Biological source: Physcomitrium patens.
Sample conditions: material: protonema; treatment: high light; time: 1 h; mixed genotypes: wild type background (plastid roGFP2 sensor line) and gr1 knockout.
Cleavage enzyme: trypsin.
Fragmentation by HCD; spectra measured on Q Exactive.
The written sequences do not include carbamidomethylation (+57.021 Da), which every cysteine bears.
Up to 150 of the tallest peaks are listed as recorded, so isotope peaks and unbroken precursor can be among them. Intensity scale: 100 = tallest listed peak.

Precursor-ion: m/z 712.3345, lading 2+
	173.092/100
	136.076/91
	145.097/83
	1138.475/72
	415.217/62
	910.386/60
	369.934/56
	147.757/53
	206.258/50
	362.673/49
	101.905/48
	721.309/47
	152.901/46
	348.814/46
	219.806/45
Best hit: TALEVYYDYMR - 90%
PTMs: none
Formula: C65H94N14O20S
Calculated monoisotopic mass: 1422.6490 Da
Mass error: +3.9 ppm
Intensity explained: 51%
Protein: Beta-amylase (LOC112274906, A9SUV8)
Protein positions: 254-264
Taxon: Physcomitrium patens
Measured neutral mass: 1422.654 Da
Annotated peaks:
136.076,imm Y
145.097,a2
173.092,b2
415.217,b4
910.386,y6
1138.475,y8